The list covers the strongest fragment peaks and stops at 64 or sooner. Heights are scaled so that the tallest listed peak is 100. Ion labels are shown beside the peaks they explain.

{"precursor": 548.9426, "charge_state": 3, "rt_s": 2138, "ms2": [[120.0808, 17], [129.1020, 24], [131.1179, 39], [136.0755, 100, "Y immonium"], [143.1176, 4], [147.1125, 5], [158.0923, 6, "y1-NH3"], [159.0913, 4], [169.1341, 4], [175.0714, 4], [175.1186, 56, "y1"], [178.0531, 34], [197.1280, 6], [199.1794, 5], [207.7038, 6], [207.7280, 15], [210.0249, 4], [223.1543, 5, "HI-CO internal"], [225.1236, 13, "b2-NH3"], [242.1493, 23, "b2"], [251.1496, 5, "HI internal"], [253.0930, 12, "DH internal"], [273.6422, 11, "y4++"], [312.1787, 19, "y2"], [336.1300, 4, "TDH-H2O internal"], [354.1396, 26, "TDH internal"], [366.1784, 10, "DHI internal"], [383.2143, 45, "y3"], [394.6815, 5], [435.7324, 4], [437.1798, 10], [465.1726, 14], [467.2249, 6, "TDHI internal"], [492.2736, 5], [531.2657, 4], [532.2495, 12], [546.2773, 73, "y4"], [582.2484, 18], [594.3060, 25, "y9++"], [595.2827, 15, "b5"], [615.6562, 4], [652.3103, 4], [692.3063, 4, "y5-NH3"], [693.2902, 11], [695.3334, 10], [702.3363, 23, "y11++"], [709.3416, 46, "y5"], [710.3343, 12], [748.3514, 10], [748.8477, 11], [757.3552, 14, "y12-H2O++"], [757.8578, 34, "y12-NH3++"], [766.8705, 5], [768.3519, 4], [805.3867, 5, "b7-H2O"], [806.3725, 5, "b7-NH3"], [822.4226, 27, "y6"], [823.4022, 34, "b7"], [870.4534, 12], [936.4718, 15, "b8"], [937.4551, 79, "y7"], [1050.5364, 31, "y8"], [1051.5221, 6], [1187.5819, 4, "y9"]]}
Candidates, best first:
* LQTDHIDLYYAHR (99%)
Mods: none
Calculated monoisotopic mass: 1643.8056 Da
Precursor mass error: +0.2 ppm
Backbone bonds with an ion: 10 of 12
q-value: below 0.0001
Protein match: Aldo/keto reductase (RAM_46730, A0A9R0P7Y6)
Residues: 105-117
Measured neutral mass: 1643.806 Da
Stretches of unproven order: L1-Q2, T3-D4

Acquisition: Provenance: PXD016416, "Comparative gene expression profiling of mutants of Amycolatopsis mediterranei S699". The biological material was derived from Amycolatopsis mediterranei S699. The sample: material: cells. The protease here was trypsin. Analysis was carried out on Q Exactive.